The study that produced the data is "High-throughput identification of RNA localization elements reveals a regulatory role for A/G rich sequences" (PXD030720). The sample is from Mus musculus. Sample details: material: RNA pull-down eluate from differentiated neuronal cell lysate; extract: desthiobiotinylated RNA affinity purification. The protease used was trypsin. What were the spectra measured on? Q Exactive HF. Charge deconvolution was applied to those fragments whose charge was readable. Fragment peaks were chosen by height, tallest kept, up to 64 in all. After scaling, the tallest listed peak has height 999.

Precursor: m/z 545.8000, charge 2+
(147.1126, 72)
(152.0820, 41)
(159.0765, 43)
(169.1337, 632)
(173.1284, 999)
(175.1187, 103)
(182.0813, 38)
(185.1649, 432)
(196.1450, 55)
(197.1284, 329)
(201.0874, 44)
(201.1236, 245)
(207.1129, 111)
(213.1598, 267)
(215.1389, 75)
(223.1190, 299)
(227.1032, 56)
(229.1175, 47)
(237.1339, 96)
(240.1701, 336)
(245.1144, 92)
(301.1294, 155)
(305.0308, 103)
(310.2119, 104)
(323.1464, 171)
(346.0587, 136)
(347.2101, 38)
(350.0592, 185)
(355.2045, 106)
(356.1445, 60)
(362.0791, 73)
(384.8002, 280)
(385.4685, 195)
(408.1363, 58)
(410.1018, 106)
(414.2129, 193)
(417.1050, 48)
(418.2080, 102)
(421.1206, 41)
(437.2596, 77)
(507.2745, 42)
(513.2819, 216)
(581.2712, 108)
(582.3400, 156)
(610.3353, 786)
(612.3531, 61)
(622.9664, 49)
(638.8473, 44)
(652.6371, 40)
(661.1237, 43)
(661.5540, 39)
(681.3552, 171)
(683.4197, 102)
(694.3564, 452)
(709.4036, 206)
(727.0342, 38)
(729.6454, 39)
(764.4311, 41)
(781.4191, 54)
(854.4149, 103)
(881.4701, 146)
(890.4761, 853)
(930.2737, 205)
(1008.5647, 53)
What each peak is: 173.1284 a(2), 182.0813 y(1), 201.1236 b(2), 310.2119 int(IPV), 414.2129 int(LYH), 418.2080 y(3), 513.2819 int(VLYH), 581.2712 y(4), 610.3353 int(PVLYH), 694.3564 y(5), 709.4036 int(PVLYHV), 890.4761 y(7)
Peptide candidates:
1. SIPVLYHVY, secure
PTMs: none
Matched intensity: 40%
Source protein: DNA-directed RNA polymerase, mitochondrial (Polrmt, Q8BKF1)
Residues: 573-581
Taxon: Mus musculus
Precursor neutral mass: 1089.585 Da
Specificity: one end was not made by the enzyme